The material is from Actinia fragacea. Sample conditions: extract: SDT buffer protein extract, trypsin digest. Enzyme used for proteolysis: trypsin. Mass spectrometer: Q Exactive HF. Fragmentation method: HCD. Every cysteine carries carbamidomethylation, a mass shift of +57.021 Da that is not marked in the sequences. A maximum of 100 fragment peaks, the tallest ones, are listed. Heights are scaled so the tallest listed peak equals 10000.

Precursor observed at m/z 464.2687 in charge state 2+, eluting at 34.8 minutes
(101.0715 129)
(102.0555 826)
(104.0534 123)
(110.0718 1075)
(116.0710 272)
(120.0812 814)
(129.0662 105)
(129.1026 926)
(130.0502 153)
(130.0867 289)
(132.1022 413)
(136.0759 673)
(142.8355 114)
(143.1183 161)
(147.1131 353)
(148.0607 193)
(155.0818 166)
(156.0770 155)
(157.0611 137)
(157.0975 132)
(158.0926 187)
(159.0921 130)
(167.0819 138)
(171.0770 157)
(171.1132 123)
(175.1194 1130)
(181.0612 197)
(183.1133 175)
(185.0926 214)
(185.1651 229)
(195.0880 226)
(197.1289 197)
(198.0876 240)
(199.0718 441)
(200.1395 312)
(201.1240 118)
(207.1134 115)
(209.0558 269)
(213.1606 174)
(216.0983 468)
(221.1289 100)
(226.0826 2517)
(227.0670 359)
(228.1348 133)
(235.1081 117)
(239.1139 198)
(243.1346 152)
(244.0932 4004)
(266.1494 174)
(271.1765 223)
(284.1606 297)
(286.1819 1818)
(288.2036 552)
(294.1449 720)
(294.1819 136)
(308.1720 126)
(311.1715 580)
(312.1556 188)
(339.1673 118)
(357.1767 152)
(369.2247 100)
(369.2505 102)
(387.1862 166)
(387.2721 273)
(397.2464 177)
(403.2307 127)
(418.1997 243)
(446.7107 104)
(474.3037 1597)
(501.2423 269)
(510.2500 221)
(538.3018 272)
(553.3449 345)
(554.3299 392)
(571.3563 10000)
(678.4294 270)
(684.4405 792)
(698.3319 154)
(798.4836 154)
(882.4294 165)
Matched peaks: 175.1194: y1 +R; 288.2036: y2 +L; 387.2721: y3 +V; 474.3037: y4 +S; 571.3563: y5 +P; 286.1819: y5 2+; 684.4405: y6 +I; 798.4836: y7 +N; 244.0932: b2 +EN; 357.1767: b3 +I; 158.0926: y1-NH3; 271.1765: y2-NH3; 553.3449: y5-H2O; 554.3299: y5-NH3; 226.0826: b2-H2O; 227.0670: b2-NH3; 339.1673: b3-H2O; 102.0555: a1; 216.0983: a2; 157.0975: PS-CO internal; 167.0819: PS-H2O internal; 185.0926: PS internal; 185.1651: VL-CO internal; 200.1395: NI-CO internal; 213.1606: VL internal; 228.1348: NI internal; 266.1494: PSV-H2O internal; 284.1606: PSV internal; 397.2464: IPSV internal
Putative peptide: ENIPSVLR, probability 99%
Theoretical neutral mass: 926.5185 Da
Error: +4.6 ppm
Intensity explained: 68%
Cleavages seen: 7 of 7
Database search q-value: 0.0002
Protein match: Alanine--glyoxylate aminotransferase (LOC116300507, A0A6P8ICF4)